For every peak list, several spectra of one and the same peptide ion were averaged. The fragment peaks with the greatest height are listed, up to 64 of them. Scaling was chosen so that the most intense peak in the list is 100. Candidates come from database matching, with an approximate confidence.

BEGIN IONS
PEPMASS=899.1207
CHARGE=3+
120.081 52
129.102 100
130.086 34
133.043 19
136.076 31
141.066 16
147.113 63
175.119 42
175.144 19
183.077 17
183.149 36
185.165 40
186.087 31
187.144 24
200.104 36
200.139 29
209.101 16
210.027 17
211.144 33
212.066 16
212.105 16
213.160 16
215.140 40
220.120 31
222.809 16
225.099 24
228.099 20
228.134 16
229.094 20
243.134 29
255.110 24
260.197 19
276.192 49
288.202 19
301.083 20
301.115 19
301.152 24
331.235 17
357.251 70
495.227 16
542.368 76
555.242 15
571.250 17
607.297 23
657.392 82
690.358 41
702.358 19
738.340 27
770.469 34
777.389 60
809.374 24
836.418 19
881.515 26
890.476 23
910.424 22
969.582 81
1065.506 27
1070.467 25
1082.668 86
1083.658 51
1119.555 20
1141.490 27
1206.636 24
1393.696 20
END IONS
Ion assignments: [(147.11, "y1"), (260.20, "y2"), (357.25, "y3"), (542.37, "y5"), (657.39, "y6"), (969.58, "y9"), (1082.67, "y10"), (200.10, "b2"), (607.30, "b6"), (738.34, "b7"), (809.37, "b8"), (910.42, "b9"), (1141.49, "b11"), (571.25, "b11++"), (129.10, "y1-H2O"), (130.09, "y1-NH3"), (881.52, "y8-NH3"), (183.08, "b2-NH3"), (301.15, "N(deam)GK internal"), (133.04, "imm(C(cam))"), (1083.66, "y10 iso1")]
Rank 1: AQAAHQMATC(cam)AMNNILAQIN(deam)GKPLK
Confidence: almost certain, 99%
Modifications: carbamidomethylation on C10 and deamidation on N20; Formula: C113H191N35O35S3; Monoisotopic mass: 2694.3404 Da; Matched intensity: 45%

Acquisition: Biological source: Escherichia coli. Fragmentation | HCD.